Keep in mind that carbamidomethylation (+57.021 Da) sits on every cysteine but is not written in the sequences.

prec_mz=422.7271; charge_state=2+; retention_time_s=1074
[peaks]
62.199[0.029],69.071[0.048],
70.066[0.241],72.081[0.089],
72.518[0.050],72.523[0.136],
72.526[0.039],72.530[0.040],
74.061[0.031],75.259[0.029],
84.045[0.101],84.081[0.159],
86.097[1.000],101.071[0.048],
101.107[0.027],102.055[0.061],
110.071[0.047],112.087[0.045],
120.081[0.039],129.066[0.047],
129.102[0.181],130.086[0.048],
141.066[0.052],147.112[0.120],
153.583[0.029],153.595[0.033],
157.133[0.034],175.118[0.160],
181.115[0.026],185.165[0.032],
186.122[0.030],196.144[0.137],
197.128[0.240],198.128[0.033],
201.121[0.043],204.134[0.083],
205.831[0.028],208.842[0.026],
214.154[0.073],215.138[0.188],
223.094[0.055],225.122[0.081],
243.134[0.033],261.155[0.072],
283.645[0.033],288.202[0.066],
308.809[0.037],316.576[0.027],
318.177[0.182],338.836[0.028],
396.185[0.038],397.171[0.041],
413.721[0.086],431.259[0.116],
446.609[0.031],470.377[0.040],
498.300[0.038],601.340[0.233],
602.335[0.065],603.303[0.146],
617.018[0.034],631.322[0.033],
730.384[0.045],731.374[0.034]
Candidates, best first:
1) QLGDLGGGK [99%]
Precursor error: -6.4 ppm; Intensity explained: 48%; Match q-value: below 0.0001; Taxon: Nitrospira moscoviensis; Stretches of unproven order: Q1-L2, G3-D4
Assignments:
mz,ion
84.05,immonium Q-NH3
84.08,immonium K-NH3
86.10,immonium L/I
101.07,a1
101.11,immonium K
129.10,y1-H2O
130.09,y1-NH3
147.11,y1
186.12,y2-H2O
204.13,y2
214.15,a2
225.12,b2-NH3
261.16,y3
318.18,y4
396.19,b4-H2O
397.17,b4-NH3
413.72,p-H2O²⁺
431.26,y5
603.30,y7

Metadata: The analysed material came from Nitrospira moscoviensis. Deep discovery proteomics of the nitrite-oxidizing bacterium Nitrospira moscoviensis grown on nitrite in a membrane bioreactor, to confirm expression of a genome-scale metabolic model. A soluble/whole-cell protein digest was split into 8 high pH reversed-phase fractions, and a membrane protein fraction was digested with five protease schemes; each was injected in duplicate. Sample conditions: run type: fraction series; strain: M-1; genome: NZ_CP011801.1; material: cells; medium: NOB mineral salts medium with nitrite; setting: membrane bioreactor, steady state; extract: soluble protein fraction, high pH reversed-phase fractionated; fraction: high pH fraction 8. Proteins were subjected to digestion with trypsin. The instrument was Q Exactive.